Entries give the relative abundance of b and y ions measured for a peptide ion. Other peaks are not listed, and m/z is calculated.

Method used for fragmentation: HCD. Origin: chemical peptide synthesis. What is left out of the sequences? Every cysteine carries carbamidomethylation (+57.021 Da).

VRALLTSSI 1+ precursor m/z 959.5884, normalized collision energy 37
256.177[100.0] = b2, 828.494[52.9] = b8, 440.298[47.1] = b4, 219.134[41.2] = y2, 327.214[41.2] = b3, 553.382[29.4] = b5, 654.430[23.5] = b6, 741.462[17.7] = b7
860.520[17.7] = y8, 132.102[11.8] = y1, 306.166[11.8] = y3, 407.214[11.8] = y4

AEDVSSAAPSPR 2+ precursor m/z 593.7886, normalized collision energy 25
772.395[100.0] = y8, 456.257[76.0] = y4, 316.114[72.0] = b3, 527.294[48.0] = y5, 685.363[40.0] = y7, 201.087[29.0] = b2, 415.182[29.0] = b4, 598.331[29.0] = y6
986.490[22.0] = y10, 502.214[12.0] = b5, 871.463[11.0] = y9, 731.321[10.0] = b8, 660.284[8.0] = b7, 272.172[5.0] = y2, 359.204[4.0] = y3, 589.246[4.0] = b6
493.749[2.0] = y10++, 386.701[1.0] = y8++, 558.270[1.0] = y11++

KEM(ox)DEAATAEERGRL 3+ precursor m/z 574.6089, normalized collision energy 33
797.362[100.0] = y14++, 601.810[96.2] = y11++, 732.841[81.2] = y13++, 315.688[75.5] = y5++, 659.323[73.6] = y12++, 251.166[18.9] = y4++, 501.770[18.9] = y9++, 258.145[15.1] = b2
520.207[9.4] = b4, 132.102[7.6] = y1, 345.224[7.6] = y3, 466.251[7.6] = y8++, 720.287[7.6] = b6, 791.324[7.6] = b7, 405.180[5.7] = b3, 415.728[5.7] = y7++
630.368[5.7] = y5, 649.250[5.7] = b5, 501.326[3.8] = y4, 1092.451[3.8] = b10, 446.689[1.9] = b8++, 892.372[1.9] = b8

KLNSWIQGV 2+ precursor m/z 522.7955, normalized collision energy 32
175.108[100.0] = y2, 629.341[83.0] = b5, 742.425[72.0] = b6, 118.086[56.0] = y1, 870.483[29.0] = b7, 303.166[24.0] = y3, 315.174[15.0] = b5++, 356.229[14.0] = b3
443.261[11.0] = b4, 927.505[9.0] = b8, 242.186[5.0] = b2, 416.250[4.0] = y4, 464.256[4.0] = b8++, 371.716[2.0] = b6++

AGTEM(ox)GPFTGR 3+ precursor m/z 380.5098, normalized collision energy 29
333.188[100.0] = y3, 232.140[51.2] = y2, 480.257[51.2] = y4, 129.066[37.2] = b2, 175.119[34.9] = y1, 634.331[34.9] = y6, 577.309[32.6] = y5, 359.156[20.9] = b4
230.114[18.6] = b3, 289.158[16.3] = y5++, 563.213[16.3] = b6, 781.366[11.6] = y7, 506.192[7.0] = b5

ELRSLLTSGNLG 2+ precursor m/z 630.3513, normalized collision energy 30
1071.579[100.0] = b10, 712.435[48.0] = b6, 813.483[39.0] = b7, 592.835[36.0] = b11++, 189.123[28.0] = y2, 957.536[25.0] = b9, 900.515[17.0] = b8, 599.351[13.0] = b5
536.293[11.0] = b10++, 399.235[5.0] = b3, 407.245[4.0] = b7++, 447.220[4.0] = y5, 548.267[4.0] = y6, 1017.569[4.0] = y10, 243.134[3.0] = b2, 303.166[3.0] = y3
479.272[3.0] = b9++, 450.761[2.0] = b8++, 486.267[2.0] = b4, 509.288[1.0] = y10++

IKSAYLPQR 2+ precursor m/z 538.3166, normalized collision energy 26
834.447[100.0] = y7, 481.775[27.0] = y8++, 242.186[22.0] = b2, 676.378[14.0] = y5, 747.415[12.0] = y6, 400.230[10.0] = y3, 513.314[7.0] = y4, 329.218[4.0] = b3
563.319[3.0] = b5, 175.119[2.0] = y1, 962.542[2.0] = y8

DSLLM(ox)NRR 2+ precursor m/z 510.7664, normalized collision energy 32
453.253[100.0] = y7++, 175.119[25.7] = y1, 316.150[20.0] = b3, 203.066[11.4] = b2, 429.234[8.6] = b4, 445.263[5.7] = y3, 576.270[5.7] = b5, 353.195[2.9] = y5++
846.414[2.9] = b7

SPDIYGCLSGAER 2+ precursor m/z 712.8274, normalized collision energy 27
1012.452[100.0] = y9, 849.388[73.0] = y8, 300.119[54.0] = b3, 413.203[31.0] = b4, 669.311[17.0] = y12++, 1240.563[14.0] = y11, 519.252[13.0] = y5, 1125.536[13.0] = y10
792.367[12.0] = y7, 576.266[11.0] = b5, 632.336[9.0] = y6, 432.220[8.0] = y4, 185.092[6.0] = b2, 175.119[4.0] = y1, 506.729[4.0] = y9++, 304.162[2.0] = y2
563.271[2.0] = y10++, 906.403[2.0] = b8, 375.199[1.0] = y3, 993.435[1.0] = b9